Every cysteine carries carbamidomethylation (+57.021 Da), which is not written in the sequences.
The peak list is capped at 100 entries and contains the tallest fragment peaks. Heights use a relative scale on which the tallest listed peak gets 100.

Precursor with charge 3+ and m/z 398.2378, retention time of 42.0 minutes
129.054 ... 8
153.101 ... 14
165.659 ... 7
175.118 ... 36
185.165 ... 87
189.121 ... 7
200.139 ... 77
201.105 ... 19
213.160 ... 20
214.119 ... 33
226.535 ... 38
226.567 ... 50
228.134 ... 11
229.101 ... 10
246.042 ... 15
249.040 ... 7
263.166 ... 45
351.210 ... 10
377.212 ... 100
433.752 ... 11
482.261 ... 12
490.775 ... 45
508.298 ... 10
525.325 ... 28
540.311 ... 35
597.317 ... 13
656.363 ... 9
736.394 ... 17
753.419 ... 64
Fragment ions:
y6^2 377.212
a2 185.165
int. NI-CO 200.139
y6 753.419
y4^2 263.166
y8^2 490.775
y1 175.118
y9^2 540.311
int. VN 214.119
y4 525.325
b2 213.160
int. PM-CO 201.105
y6-NH3 736.394
y8-NH3^2 482.261
int. NI 228.134
y7^2 433.752
int. PM 229.101
y4-NH3 508.298
y5 656.363
Ranked matches:
1. IVNIPMPPRR - 99%
Calculated monoisotopic mass: 1191.6910 Da
Bonds covered: 7 of 9
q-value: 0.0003
Precursor neutral mass: 1191.692 Da
Order taken from the database: P7-R9

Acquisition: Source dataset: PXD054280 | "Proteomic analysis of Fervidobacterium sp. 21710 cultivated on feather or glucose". Conditions of this sample: organism: Fervidobacterium sp; strain: DSM 21710; genome: CP126500. Protease: trypsin. Analysis was carried out on Orbitrap Exploris 480.